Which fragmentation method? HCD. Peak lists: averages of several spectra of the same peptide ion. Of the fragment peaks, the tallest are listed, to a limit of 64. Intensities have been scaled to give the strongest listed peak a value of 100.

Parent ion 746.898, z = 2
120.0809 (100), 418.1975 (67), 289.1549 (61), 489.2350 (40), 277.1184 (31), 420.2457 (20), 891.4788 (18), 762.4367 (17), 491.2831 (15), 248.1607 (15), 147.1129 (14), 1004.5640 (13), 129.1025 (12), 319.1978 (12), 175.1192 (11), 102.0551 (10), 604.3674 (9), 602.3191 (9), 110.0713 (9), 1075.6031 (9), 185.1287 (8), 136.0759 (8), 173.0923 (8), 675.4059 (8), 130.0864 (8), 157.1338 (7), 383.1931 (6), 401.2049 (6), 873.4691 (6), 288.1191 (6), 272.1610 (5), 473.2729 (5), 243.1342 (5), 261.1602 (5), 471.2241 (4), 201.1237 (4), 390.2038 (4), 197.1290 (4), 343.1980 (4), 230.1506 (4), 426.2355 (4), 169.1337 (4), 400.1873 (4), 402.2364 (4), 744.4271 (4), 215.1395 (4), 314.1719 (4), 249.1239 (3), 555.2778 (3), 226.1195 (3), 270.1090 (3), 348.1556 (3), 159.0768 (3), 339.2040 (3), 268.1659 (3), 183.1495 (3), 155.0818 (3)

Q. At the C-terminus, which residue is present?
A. Lysine, symbol K.

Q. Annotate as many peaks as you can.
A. imm(E) at 102.0551; imm(F) at 120.0809; y1-H2O at 129.1025; y1-NH3 at 130.0864; y1 at 147.1129; int AT-H2O at 155.0818; int AL-CO at 157.1338; int SA at 159.0768; int AT at 173.0923; int AL at 185.1287; int LE-CO at 215.1395; y2-H2O at 230.1506; int LE at 243.1342; y2 at 248.1607; int FE-CO at 249.1239; a2 at 261.1602; int ESA-H2O at 270.1090; int SAL at 272.1610; int FE at 277.1184; int ESA at 288.1191; b2 at 289.1549; int EAL at 314.1719; y3 at 319.1978; int SALA at 343.1980; int FEA at 348.1556; a3 at 390.2038; b3-H2O at 400.1873; int ALES at 401.2049; y4-H2O at 402.2364; b3 at 418.1975; y4 at 420.2457; b4-H2O at 471.2241; y5-H2O at 473.2729; b4 at 489.2350; y5 at 491.2831; b5 at 602.3191; y6 at 604.3674; y7 at 675.4059; y8-H2O at 744.4271; y8 at 762.4367; y9-H2O at 873.4691; y9 at 891.4788; y10 at 1004.5640; y11 at 1075.6031

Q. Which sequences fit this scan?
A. (+27.99)-IFEALESALATATK, 99%

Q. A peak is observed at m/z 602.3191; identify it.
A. The identity of the m/z 602.3191 peak is b5: the first 5 residues (IFEAL), charge 1+.